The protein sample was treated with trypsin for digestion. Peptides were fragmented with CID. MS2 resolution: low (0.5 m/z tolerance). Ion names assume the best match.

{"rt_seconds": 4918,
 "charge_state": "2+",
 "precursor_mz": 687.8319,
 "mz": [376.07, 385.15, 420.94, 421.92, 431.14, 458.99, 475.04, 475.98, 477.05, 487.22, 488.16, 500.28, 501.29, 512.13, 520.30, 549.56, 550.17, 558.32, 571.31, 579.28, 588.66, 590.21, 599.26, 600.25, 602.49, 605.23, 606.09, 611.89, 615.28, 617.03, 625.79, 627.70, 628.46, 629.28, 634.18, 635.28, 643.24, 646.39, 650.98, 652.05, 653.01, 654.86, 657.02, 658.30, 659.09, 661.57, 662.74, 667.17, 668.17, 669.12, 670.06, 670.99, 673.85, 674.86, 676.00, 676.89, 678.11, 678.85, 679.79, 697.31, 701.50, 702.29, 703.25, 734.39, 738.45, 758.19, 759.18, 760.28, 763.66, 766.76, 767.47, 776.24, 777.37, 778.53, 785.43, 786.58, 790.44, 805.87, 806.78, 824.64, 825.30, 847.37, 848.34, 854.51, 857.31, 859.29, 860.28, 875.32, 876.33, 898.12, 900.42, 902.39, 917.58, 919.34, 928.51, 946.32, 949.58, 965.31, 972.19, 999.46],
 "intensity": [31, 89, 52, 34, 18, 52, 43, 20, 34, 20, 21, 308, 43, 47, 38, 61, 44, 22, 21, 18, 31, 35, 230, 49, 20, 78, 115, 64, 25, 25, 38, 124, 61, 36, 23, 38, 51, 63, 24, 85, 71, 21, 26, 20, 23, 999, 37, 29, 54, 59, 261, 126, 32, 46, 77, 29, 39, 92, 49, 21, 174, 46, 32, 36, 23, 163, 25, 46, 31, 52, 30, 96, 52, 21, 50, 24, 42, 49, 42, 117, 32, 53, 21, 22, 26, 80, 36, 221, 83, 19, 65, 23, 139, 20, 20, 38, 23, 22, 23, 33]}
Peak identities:
385.15 → y3
500.28 → y4
599.26 → y5
785.43 → y7
900.42 → y8
999.46 → y9
376.07 → b3
475.04 → b4
590.21 → b5
776.24 → b7
875.32 → b8
758.19 → b7-H2O
857.31 → b8-H2O
678.85 → prec-H2O^2
501.29 → y4 13C
600.25 → y5 13C
759.18 → b7-H2O 13C
777.37 → b7 13C
786.58 → y7 13C
876.33 → b8 13C
What it could be:
#1 (+42.01)-M(+15.99)DAVDSVVDPLR | 99%
Molecular formula: C57H95N15O22S | Calculated mass: 1373.6497 Da | Precursor mass error: -0.3 ppm | Matched intensity: 27% | Observed mass: 1373.649 Da | Order taken from the database: M1-A3, S6-V7, P10-R12